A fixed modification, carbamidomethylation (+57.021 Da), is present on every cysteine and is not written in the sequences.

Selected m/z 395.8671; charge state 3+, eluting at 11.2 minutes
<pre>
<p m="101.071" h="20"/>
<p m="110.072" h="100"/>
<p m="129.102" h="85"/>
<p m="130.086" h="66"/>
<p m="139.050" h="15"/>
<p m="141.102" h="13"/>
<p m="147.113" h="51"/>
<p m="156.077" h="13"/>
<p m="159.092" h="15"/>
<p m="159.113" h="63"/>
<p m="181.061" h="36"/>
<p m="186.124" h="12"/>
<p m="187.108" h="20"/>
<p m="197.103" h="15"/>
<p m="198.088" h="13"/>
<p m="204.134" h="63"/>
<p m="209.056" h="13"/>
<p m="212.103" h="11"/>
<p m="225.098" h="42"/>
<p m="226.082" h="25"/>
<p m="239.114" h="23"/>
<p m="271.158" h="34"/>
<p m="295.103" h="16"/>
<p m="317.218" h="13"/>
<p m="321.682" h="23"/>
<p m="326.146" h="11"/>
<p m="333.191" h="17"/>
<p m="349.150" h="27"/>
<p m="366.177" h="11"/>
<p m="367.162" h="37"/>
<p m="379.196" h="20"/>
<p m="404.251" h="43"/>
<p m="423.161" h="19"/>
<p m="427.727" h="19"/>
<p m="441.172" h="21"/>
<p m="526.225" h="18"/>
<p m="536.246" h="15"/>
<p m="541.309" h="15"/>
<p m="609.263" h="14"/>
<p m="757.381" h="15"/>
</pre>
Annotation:
y1	147.113
y2	204.134
y3	317.218
y3++	159.113
y4	404.251
y5	541.309
y5++	271.158
y6++	321.682
y7	757.381
y7++	379.196
y1-H2O	129.102
y1-NH3	130.086
y2-H2O	186.124
y2-NH3	187.108
b2-H2O	225.098
b2-NH3	226.082
b5-H2O	526.225
a1	101.071
int(TH)	239.114
int(THS)	326.146
int(DTHS)	441.172
immonium H	110.072
Potential peptides: {"QNSVDTHSIGK": "confident"}
Modified residues: none
Calculated mass: 1184.5786 Da
Intensity explained: 71%
Backbone bonds with an ion: 7 of 10
Source protein: Protein-glutamine gamma-glutamyltransferase E (Tgm3, Q08189)
Protein positions: 411-421
Taxon: Mus musculus
Order not fixed by the main ion series: Q1-V4

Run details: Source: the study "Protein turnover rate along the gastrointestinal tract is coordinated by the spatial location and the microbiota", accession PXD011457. The sample was obtained from Mus musculus. Sample conditions: treatment: germ-free. The peptides come from proteins digested with trypsin. Frag. method: HCD.